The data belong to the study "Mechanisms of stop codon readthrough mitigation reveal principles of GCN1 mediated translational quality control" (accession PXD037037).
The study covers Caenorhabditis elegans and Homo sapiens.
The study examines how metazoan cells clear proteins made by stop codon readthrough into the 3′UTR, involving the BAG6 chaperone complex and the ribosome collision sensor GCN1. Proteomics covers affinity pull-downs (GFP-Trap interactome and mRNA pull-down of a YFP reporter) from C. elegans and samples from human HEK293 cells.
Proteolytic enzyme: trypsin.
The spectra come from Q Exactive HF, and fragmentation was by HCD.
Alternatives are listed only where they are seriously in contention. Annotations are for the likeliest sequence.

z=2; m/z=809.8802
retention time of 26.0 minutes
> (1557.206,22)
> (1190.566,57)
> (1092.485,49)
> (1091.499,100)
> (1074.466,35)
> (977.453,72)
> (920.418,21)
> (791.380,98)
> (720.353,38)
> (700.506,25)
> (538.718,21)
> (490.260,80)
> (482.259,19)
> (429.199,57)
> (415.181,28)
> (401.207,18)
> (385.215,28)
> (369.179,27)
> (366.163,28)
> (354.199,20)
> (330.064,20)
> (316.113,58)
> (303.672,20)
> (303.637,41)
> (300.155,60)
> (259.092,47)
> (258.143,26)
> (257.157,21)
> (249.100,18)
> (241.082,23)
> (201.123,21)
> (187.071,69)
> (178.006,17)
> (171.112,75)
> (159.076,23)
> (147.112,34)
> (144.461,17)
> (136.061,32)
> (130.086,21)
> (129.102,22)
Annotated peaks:
m/z 147.112: y1
m/z 490.260: y4
m/z 720.353: y6
m/z 791.380: y7
m/z 920.418: y8
m/z 977.453: y9
m/z 1091.499: y10
m/z 1190.566: y11
m/z 171.112: b2
m/z 300.155: b3
m/z 429.199: b4
m/z 129.102: y1-H2O
m/z 130.086: y1-NH3
m/z 258.143: y2-NH3
m/z 385.215: y3-H2O
m/z 1074.466: y10-NH3
m/z 159.076: GE-CO internal
m/z 187.071: GE internal
m/z 241.082: EE-H2O internal
m/z 259.092: EE internal
m/z 316.113: GEE internal
m/z 415.181: GEEV internal
Interpretation: LGEEVNGEATESQQK
Estimated probability: 99%
Mass error: -1.5 ppm
Intensity explained: 71%
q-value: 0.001
Protein: Exonuclease 3'-5' domain-containing protein 2 (EXD2, Q9NVH0)
Taxon: Homo sapiens
Observed mass: 1617.746 Da
Order not shown by the fragments: L1-G2, T10-E11, S12-Q14